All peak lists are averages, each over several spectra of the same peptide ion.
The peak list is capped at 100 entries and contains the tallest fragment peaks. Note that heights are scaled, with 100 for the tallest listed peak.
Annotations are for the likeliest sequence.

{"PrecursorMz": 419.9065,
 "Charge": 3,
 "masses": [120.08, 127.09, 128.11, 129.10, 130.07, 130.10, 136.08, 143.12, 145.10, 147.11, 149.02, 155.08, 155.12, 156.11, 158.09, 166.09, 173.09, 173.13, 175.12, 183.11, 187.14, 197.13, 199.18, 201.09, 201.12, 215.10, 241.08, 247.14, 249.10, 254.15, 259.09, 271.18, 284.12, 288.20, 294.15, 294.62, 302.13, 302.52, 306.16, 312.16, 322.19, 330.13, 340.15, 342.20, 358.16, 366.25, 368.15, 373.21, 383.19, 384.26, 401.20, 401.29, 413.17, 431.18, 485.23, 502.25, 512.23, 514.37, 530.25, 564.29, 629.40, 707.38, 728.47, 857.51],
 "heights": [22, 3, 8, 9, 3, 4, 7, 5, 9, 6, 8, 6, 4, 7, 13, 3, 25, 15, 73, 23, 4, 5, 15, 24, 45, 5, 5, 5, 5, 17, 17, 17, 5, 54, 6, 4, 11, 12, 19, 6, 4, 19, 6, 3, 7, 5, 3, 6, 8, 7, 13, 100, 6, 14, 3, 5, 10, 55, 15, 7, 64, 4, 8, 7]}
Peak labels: y1 +R (175.12); y2 +L (288.20); y3 +L (401.29); y4 +I (514.37); y5 +D (629.40); y6 +V (728.47); y7 +E (857.51); b2 +VT (201.12); b4 +AE (401.20); b5 +E (530.25); y1-NH3 (158.09); y2-NH3 (271.18); y3-NH3 (384.26); b2-H2O (183.11); b3-H2O (254.15); b4-H2O (383.19); b5-H2O (512.23); a2 (173.13); a4 (373.21); a5 (502.25); internal TA-CO (145.10); internal TA-H2O (155.08); internal TA (173.09); internal AE (201.09); internal VD (215.10); internal EE-H2O (241.08); internal EE (259.09); internal TAE-H2O (284.12); internal TAE (302.13); internal AEE (330.13); internal EEV-H2O (340.15); internal DIL (342.20); internal EEV (358.16); internal TAEE (431.18)
What it could be: {"VTAEEVDILLR": 0.99}
Modifications: none
Elemental formula: C55H96N14O19
Calculated mass: 1256.6976 Da
Intensity explained: 78%
From protein: Anaerobic glycerol-3-phosphate dehydrogenase subunit A (glpA, P0A9C0)
Location: 283-293
Species: Escherichia coli
Residues the ladder does not order: V1-T2, A3-E4

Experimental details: Species sampled: Escherichia coli. Fragmentation type: HCD.